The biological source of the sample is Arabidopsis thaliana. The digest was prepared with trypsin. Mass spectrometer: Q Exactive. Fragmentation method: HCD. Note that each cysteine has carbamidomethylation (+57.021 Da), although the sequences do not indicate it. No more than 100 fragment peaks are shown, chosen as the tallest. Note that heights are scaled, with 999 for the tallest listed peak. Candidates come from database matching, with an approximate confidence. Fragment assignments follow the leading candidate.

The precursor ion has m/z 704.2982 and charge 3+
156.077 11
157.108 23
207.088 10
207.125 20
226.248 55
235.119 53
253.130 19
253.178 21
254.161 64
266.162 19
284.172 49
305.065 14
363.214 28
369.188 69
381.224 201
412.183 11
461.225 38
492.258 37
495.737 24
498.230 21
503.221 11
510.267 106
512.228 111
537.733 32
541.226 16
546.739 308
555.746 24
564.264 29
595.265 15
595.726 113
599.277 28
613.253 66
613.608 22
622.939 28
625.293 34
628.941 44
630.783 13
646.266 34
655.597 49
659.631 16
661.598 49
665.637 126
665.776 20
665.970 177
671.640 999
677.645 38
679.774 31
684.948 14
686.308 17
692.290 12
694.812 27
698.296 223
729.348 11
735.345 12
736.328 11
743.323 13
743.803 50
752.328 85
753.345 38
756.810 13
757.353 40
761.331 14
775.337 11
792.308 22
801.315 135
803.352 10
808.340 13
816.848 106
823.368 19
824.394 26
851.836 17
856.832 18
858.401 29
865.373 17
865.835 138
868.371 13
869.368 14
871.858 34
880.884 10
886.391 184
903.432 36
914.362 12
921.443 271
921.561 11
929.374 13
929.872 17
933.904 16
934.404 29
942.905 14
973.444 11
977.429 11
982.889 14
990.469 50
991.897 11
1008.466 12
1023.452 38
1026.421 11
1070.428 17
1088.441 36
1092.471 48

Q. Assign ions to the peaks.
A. 284.172 [y2 +HK], 381.224 [y3 +P], 510.267 [y4 +E], 625.293 [y5 +D], 824.394 [y7 +AQ], 921.443 [y8 +P], 461.225 [y8++], 1088.441 [y9 +S(ph)], 613.253 [y10++ +H], 756.810 [y13++ +SAE], 871.858 [y15++ +TE], 929.374 [y16++ +D], 254.161 [b2 +RP], 369.188 [b3 +D], 599.277 [b5 +TE], 686.308 [b6 +S], 757.353 [b7 +A], 886.391 [b8 +E], 1023.452 [b9 +H], 512.228 [b9++], 595.726 [b10++ +S(ph)], 679.774 [b12++ +PA], 743.803 [b13++ +Q], 801.315 [b14++ +D], 865.835 [b15++ +E], 914.362 [b16++ +P], 982.889 [b17++ +H], 266.162 [y2-H2O], 363.214 [y3-H2O], 492.258 [y4-H2O], 735.345 [y6-H2O], 736.328 [y6-NH3], 903.432 [y8-H2O], 990.469 [y9-H3PO4], 1070.428 [y9-H2O], 495.737 [y9-H3PO4++], 564.264 [y10-H3PO4++], 868.371 [b8-H2O], 869.368 [b8-NH3], 503.221 [b9-H2O++], 1092.471 [b10-H3PO4], 546.739 [b10-H3PO4++], 595.265 [b11-H3PO4++], 630.783 [b12-H3PO4++], 694.812 [b13-H3PO4++], 752.328 [b14-H3PO4++], 792.308 [b14-H2O++], 816.848 [b15-H3PO4++], 856.832 [b15-H2O++], 865.373 [b16-H3PO4++], 933.904 [b17-H3PO4++], 729.348 [a7], 858.401 [a8], 671.640 [precursor-H3PO4+++], 698.296 [precursor-H2O+++], 207.125 [int. PH-CO], 235.119 [int. PH], 305.065 [int. HS(ph)], 412.183 [int. PAQD], 541.226 [int. PAQDE], 929.872 [y16++ iso1], 934.404 [b17-H3PO4++ iso1]

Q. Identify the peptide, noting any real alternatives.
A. RPDTESAEHS(ph)PAQDEPHK [almost certain]

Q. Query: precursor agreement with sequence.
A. Expected m/z 704.2990; deviation -1.2 ppm.

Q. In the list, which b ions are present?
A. b2, b3, b5, b6, b7, b8, b9, b10, b12, b13, b14, b15, b16 and b17.

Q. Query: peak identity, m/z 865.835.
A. That peak, m/z 865.835, is b15++: the first 15 residues (RPDTESAEHSPAQDE), charge 2+.